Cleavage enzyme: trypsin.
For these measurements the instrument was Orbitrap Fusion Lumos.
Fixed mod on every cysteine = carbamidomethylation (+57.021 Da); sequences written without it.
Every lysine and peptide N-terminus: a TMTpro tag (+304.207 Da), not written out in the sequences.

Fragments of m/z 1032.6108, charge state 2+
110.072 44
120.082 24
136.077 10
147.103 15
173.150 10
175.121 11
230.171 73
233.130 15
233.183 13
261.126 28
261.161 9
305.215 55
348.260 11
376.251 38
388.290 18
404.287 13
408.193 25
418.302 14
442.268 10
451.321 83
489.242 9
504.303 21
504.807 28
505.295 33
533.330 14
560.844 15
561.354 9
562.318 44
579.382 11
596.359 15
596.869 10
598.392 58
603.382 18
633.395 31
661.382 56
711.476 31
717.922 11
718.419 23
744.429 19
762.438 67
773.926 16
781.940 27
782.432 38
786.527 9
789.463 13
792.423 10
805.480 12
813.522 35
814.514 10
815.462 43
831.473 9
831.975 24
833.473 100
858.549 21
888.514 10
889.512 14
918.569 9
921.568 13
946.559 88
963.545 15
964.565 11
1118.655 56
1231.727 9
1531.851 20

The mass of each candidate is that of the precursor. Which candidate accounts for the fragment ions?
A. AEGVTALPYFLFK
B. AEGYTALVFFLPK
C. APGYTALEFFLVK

A: AEGVTALPYFLFK. Count of matched b and y ions: 13 for A, 4 for B and 2 for C.

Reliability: 99%
Annotation: 451.321 y1, 598.392 y2, 711.476 y3, 858.549 y4, 1118.655 y6, 1231.727 y7, 376.251 b1, 505.295 b2, 562.318 b3, 661.382 b4, 762.438 b5, 833.473 b6, 946.559 b7, 744.429 b5-H2O, 815.462 b6-H2O, 348.260 a1, 633.395 a4, 805.480 a6, 233.130 internal PY-CO, 261.126 internal PY, 261.161 internal FL, 408.193 internal PYF, 120.082 imm(F), 136.077 imm(Y), 305.215 cleaved tag